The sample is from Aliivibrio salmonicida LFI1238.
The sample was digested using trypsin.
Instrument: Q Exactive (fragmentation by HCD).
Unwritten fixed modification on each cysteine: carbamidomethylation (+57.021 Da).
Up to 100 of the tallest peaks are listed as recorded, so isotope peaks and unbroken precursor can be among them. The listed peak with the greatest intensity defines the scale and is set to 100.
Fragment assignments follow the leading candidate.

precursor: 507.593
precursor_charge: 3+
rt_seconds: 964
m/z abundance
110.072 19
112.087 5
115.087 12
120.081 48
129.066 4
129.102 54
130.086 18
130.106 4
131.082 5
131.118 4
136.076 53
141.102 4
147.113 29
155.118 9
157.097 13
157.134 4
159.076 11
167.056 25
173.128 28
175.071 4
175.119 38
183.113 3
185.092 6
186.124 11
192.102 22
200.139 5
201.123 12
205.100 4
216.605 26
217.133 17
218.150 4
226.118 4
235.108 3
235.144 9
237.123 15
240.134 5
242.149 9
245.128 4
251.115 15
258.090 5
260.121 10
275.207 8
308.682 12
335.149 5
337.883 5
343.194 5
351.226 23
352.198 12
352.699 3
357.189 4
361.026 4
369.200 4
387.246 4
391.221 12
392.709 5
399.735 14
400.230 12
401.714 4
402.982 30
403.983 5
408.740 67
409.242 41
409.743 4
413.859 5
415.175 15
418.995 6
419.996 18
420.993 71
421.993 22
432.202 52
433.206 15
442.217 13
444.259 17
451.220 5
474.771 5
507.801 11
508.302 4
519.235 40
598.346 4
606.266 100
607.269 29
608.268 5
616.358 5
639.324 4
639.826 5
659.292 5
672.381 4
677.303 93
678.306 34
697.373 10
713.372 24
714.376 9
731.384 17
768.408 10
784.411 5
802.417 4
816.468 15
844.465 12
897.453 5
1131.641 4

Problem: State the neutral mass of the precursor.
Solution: A neutral mass of 1519.757 Da follows from (m/z − 1.00728) × 3.

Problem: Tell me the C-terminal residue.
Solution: Arginine, symbol R.

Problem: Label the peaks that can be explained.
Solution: immonium R-NH3 at 112.087; immonium F at 120.081; y(1)+ at 175.119; y(3)++ at 216.605; b(2)-H2O+ at 226.118; y(4)-H2O++ at 251.115; y(4)++ at 260.121; y(2)+ at 335.149; b(6)-H2O++ at 357.189; b(3)+ at 400.230; y(3)-NH3+ at 415.175; y(3)+ at 432.202; y(3)+ iso1 at 433.206; y(4)+ at 519.235; y(5)+ at 606.266; y(5)+ iso1 at 607.269; y(5)+ iso2 at 608.268; y(11)++ at 639.324; y(11)++ iso1 at 639.826; y(6)-H2O+ at 659.292; y(6)+ at 677.303; y(6)+ iso1 at 678.306; b(6)-H2O+ at 713.372; b(6)-H2O+ iso1 at 714.376; b(6)+ at 731.384; a(7)+ at 816.468; b(7)+ at 844.465

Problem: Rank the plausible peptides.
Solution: DKRPFSIASSPCR (99%)

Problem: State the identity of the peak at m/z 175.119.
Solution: It is y(1)+ at m/z 175.119: the last residue (R), charge 1+.

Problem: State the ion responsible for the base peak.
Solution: The ion y(5)+ accounts for m/z 606.266: the last 5 residues (SSPCR), charge 1+.